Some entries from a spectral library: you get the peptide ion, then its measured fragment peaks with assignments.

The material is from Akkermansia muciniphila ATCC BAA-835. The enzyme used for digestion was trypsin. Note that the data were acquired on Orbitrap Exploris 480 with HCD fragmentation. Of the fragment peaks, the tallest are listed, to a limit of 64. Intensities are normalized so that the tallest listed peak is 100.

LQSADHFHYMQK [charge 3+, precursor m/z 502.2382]
101.071; 31% "imm(Q)"
104.053; 12% "imm(M)"
110.071; 55% "imm(H)"
120.081; 13% "imm(F)"
129.102; 96% "y1-H2O"
130.086; 31% "y1-NH3"
131.081; 12%
131.118; 99%
136.075; 34% "imm(Y)"
147.059; 36%
147.113; 49% "y1"
173.129; 13%
175.119; 14%
203.084; 11%
208.096; 21%
225.123; 32% "b2-NH3"
240.134; 17%
242.150; 43% "b2"
257.163; 23% "y2-H2O"
258.144; 48% "y2-NH3"
275.172; 26% "y2"
276.168; 11%
383.167; 16%
388.191; 12%
406.211; 36% "y3"
411.161; 19% "internal SADH"
429.680; 12%
435.603; 14%
458.871; 20%
485.197; 17%
494.196; 15%
495.736; 39% "y7^2"
522.190; 14%
530.236; 13%
553.249; 18% "y8^2"
558.229; 24%
559.234; 24%
559.728; 13%
569.275; 42% "y4"
588.761; 14% "y9^2"
601.332; 93%
614.753; 14%
623.272; 16% "y10-H2O^2"
623.770; 26% "y10-NH3^2"
632.281; 100% "y10^2"
652.900; 11%
667.292; 15%
669.266; 13%
678.793; 21%
687.304; 24% "y11-H2O^2"
687.799; 84% "y11-NH3^2"
695.289; 35%
706.334; 43% "y5"
707.326; 17%
762.472; 13%
775.375; 35%
806.325; 26%
853.403; 37% "y6"
858.353; 33%
969.381; 19%
989.393; 23%
990.431; 24%
1100.429; 13%
1117.447; 16%
Confidence in the match: 0.99

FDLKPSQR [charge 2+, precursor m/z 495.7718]
101.107; 4% "imm(K)"
102.055; 6%
110.071; 14%
120.081; 18% "imm(F)"
129.102; 100%
130.086; 7%
147.113; 12%
175.119; 6% "y1"
199.107; 7%
201.123; 4%
227.102; 8%
235.107; 5% "a2"
242.186; 10%
263.102; 13% "b2"
284.173; 5%
294.151; 3%
294.182; 6%
298.139; 5%
308.182; 5% "y5^2"
315.166; 10%
342.130; 12%
358.215; 6%
364.725; 6% "y6^2"
402.235; 15%
403.244; 6%
414.758; 5%
422.241; 8% "y7^2"
431.239; 6%
442.303; 4%
453.273; 4%
457.156; 5%
470.299; 29%
486.721; 3%
487.262; 95% "y4"
508.699; 7%
547.254; 9%
567.354; 4%
569.320; 3%
585.319; 17%
587.331; 23%
615.358; 15% "y5"
629.362; 6%
634.287; 6%
636.303; 4%
639.262; 5%
640.357; 4%
646.243; 12%
656.286; 12%
678.355; 4%
715.424; 13%
724.378; 4%
728.442; 11% "y6"
733.270; 5%
741.388; 5%
742.393; 5%
753.415; 4%
772.285; 3%
790.296; 17%
843.467; 5% "y7"
876.459; 5%
901.328; 5%
919.337; 5%
943.540; 4%
1016.393; 3%
Confidence in the match: 0.99